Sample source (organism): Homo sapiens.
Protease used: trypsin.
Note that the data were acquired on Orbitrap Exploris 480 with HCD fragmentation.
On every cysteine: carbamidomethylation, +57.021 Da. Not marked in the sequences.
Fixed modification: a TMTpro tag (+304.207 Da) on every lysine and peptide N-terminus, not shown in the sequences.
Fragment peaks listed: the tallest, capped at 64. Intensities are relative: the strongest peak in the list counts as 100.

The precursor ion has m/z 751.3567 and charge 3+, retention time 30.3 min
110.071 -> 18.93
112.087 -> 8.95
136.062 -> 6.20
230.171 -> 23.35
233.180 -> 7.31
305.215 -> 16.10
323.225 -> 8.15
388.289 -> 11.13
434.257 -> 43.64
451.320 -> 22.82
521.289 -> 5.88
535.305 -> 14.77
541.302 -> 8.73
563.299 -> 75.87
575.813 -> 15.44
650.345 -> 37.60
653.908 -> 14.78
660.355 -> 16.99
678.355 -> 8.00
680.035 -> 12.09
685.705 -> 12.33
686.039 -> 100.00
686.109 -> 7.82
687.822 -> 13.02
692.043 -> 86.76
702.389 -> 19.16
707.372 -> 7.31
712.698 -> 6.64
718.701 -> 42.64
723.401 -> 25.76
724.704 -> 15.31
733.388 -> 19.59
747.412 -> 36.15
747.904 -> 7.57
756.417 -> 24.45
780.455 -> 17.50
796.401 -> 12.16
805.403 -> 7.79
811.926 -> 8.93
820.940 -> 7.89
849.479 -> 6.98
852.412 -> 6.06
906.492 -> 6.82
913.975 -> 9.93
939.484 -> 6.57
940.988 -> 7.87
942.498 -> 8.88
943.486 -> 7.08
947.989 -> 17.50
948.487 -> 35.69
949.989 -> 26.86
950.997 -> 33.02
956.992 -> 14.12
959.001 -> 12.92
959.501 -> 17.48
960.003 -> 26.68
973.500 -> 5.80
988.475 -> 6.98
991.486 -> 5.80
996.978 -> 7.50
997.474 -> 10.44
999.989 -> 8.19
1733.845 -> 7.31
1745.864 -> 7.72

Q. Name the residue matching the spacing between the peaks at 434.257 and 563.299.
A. The two peaks differ by 129.042; this matches glutamate (E), residue mass 129.043.

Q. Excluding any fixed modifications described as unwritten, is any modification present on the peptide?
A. Yes, it is modified: phosphorylation on S8 and phosphorylation on S10.

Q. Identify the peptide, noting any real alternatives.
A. EEPPPARS[Phospho]GS[Phospho]GGGSAK
Chance of being right: 98%

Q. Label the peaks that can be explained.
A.
451.320	y1
780.455	y6
434.257	b1
563.299	b2
660.355	b3
541.302	b7(2+)
849.479	y7-H3PO4
906.492	y8-H3PO4
796.401	y14-H3PO4(2+)
575.813	b8-H3PO4(2+)
687.822	b10-H3PO4(2+)
535.305	a2
718.701	prec-H3PO4(3+)
112.087	imm R-NH3
305.215	cleaved tag

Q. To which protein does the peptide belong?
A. Serine/threonine-protein kinase WNK1 (WNK1, Q9H4A3), residues 176 to 191.

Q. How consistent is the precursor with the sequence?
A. The expected m/z is 751.3584, making the error -2.2 ppm.

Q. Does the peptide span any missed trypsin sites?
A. 1 missed, following R7.

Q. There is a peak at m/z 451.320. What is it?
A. For m/z 451.320, the assignment is y1: the last residue (K), charge 1+.